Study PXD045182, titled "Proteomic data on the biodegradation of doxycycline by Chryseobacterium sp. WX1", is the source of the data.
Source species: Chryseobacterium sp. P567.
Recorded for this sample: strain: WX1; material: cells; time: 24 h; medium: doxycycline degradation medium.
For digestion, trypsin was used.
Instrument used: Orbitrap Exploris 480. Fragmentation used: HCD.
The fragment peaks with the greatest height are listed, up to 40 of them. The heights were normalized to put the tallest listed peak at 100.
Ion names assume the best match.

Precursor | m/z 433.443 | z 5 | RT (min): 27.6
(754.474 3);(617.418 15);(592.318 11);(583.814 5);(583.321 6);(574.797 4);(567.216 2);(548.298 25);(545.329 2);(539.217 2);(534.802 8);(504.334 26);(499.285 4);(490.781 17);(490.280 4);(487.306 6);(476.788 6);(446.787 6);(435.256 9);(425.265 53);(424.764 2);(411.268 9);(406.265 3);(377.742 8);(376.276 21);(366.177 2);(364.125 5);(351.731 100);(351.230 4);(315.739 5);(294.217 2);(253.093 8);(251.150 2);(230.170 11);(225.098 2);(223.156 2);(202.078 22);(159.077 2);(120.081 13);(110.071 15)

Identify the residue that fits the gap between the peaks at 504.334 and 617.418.
The gap amounts to 113.084; the matching residue is leucine or isoleucine (L/I) at residue mass 113.084.

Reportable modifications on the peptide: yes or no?
Yes, as follows: a TMT 6/10/11-plex tag on the N-terminus, a TMT 6/10/11-plex tag on K1 and a TMT 6/10/11-plex tag on K12.

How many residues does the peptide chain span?
It has 12 residues.

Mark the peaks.
immonium H at 110.071, immonium F at 120.081, int. HL-28 at 223.156, int. DH-28 at 225.098, whole tag at 230.170, int. HL at 251.150, int. DH at 253.093, b1(2+) at 294.217, b2(2+) at 351.731, int. DHL at 366.177, y1 at 376.276, y4(2+) at 377.742, b3(2+) at 425.265, y5(2+) at 435.256, y2-17 at 487.306, y6-18(2+) at 490.280, b4(2+) at 490.781, y6(2+) at 499.285, y2 at 504.334, y7(2+) at 534.802, b5(2+) at 548.298, b6(2+) at 583.814, y8(2+) at 592.318, y3 at 617.418, y4 at 754.474

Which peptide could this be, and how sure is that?
1) (tmt)-K(tmt)DFMDAQDHLQK(tmt)	almost certain

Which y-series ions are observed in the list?
y1, y2, y3, y4, y5, y6, y7 and y8.

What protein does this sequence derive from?
histidine kinase (EU348_07435, A0A411DKY7, Chryseobacterium indologenes), residues 65 to 76 (other genes whose proteins hold it: 1).